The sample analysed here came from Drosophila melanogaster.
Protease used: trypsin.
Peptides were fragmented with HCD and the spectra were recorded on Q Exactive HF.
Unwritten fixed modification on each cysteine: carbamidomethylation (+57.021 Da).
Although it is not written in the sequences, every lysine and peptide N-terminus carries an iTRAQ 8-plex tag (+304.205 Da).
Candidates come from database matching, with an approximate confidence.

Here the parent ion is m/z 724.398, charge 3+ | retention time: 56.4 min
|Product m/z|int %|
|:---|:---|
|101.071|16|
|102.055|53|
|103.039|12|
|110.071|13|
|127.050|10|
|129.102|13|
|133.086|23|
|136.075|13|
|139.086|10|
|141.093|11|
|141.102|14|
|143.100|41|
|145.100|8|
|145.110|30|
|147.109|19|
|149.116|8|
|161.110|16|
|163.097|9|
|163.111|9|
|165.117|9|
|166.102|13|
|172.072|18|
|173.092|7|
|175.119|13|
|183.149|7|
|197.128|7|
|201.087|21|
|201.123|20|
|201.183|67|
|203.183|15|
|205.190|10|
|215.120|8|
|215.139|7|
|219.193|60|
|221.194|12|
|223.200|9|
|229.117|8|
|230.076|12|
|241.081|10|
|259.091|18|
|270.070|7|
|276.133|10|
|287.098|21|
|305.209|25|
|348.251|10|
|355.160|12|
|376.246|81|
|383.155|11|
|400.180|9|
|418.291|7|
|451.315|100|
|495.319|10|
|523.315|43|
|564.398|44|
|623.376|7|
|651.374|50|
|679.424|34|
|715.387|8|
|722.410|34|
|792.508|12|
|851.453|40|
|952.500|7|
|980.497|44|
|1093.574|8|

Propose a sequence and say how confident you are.
AFQAEELGNDLDIK
Confidence: 99%
Close rivals: none

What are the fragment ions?
- 101.071: imm Q
- 102.055: imm E
- 287.098: internal-GND
- 305.209: whole tag
- 348.251: a1
- 376.246: b1
- 400.180: internal-LGND
- 451.315: y1
- 495.319: a2
- 523.315: b2
- 564.398: y2
- 623.376: a3
- 651.374: b3
- 679.424: y3
- 722.410: b4
- 792.508: y4
- 851.453: b5
- 952.500: a6
- 980.497: b6
- 1093.574: b7

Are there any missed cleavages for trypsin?
Missed sites: 0.

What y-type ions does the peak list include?
y1, y2, y3 and y4.

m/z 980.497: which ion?
The signal at m/z 980.497 is annotated b6: the first 6 residues (AFQAEE), charge 1+.

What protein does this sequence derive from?
Protein seele (sel, Q7JXF7), residues 150 to 163.